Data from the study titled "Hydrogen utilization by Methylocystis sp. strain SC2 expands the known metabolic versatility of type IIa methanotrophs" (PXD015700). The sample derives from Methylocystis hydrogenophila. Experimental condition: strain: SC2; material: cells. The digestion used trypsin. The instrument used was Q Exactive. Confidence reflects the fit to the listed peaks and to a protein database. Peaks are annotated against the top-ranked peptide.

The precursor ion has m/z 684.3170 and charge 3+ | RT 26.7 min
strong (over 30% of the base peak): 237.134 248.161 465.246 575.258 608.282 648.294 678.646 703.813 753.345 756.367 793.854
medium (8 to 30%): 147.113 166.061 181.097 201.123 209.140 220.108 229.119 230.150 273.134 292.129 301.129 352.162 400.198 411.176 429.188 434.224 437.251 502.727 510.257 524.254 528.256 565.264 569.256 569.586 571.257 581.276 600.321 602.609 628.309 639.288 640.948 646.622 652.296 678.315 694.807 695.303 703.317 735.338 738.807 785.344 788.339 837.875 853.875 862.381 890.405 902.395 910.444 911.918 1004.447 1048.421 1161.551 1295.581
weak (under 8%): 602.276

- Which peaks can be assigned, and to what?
  - 147.113: y1
- 201.123: a2
- 209.140: internal VH-CO
- 229.119: b2
- 230.150: y2-H2O
- 237.134: internal VH
- 248.161: y2
- 273.134: internal HY-CO
- 292.129: internal YQ
- 301.129: internal HY
- 352.162: internal DVH
- 400.198: internal VHY
- 429.188: internal HYQ
- 434.224: y4
- 437.251: a4
- 465.246: b4
- 502.727: y9(2+)
- 524.254: b9(2+)
- 528.256: internal VHYQ
- 565.264: y5
- 571.257: y10(2+)
- 575.258: y15(3+)
- 581.276: b10(2+)
- 608.282: y16(3+)
- 628.309: b5
- 639.288: y12-H2O(2+)
- 646.622: y17(3+)
- 648.294: y12(2+)
- 652.296: y6
- 678.315: p-H2O(3+)
- 678.646: p-NH3(3+)
- 703.317: y13-H2O(2+)
- 703.813: y13-NH3(2+)
- 735.338: y7-H2O
- 753.345: y7
- 756.367: b6
- 785.344: y14-NH3(2+)
- 793.854: y14(2+)
- 837.875: b15(2+)
- 853.875: y15-NH3(2+)
- 862.381: y15(2+)
- 890.405: y8
- 902.395: b16(2+)
- 910.444: b8
- 911.918: y16(2+)
- 1004.447: y9
- 1161.551: b10
- 1295.581: y12

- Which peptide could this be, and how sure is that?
  * LDVHYQPGHNHTSMGETK: 99%